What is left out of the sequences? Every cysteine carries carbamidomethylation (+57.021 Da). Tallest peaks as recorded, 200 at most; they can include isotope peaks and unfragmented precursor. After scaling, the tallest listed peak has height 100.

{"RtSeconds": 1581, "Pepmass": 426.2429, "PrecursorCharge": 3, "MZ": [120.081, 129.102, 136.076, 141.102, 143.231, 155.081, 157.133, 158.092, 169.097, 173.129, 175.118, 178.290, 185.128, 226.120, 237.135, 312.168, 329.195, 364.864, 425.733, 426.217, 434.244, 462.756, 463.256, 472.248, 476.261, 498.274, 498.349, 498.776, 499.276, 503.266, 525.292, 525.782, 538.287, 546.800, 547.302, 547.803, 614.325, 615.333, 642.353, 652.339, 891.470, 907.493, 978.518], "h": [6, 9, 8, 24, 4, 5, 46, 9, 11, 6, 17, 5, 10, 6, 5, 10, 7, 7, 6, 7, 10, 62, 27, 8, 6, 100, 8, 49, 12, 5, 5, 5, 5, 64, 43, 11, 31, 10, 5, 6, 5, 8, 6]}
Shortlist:
1. ALPAGPRPSTPGR	0.99
Modifications: none | Bonds covered: 7 of 12 | Species: Homo sapiens | Residues whose order the peaks leave open: A1-L2, P6-R7, P8-T10, P11-G12
Matched peaks: 175.12 -> y1 | 329.20 -> y3 | 614.33 -> y6 | 434.24 -> y8^2+ | 462.76 -> y9^2+ | 498.27 -> y10^2+ | 546.80 -> y11^2+ | 185.13 -> b2 | 158.09 -> y1-17 | 312.17 -> y3-17 | 978.52 -> y10-17 | 538.29 -> y11-17^2+ | 157.13 -> a2 | 141.10 -> internal PA-28 | 155.08 -> internal GP | 169.10 -> internal PA | 226.12 -> internal PAG | 463.26 -> y9^2+ 13C | 498.78 -> y10^2+ 13C | 499.28 -> y10^2+ 13C2 | 547.30 -> y11^2+ 13C | 547.80 -> y11^2+ 13C2 | 615.33 -> y6 13C

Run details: The sample under study is from Homo sapiens. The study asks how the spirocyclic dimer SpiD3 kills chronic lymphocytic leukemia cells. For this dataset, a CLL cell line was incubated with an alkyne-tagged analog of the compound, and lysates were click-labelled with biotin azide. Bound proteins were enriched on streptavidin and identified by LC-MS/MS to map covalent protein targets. Sample conditions: strain: OSU-CLL; material: cells; treatment: alkyne-tagged analog 19; time: 2 h; extract: click-chemistry biotin azide streptavidin pull-down, tryptic digest. Digestion of the proteins employed trypsin. How were the spectra acquired? On Orbitrap Fusion Lumos, using HCD.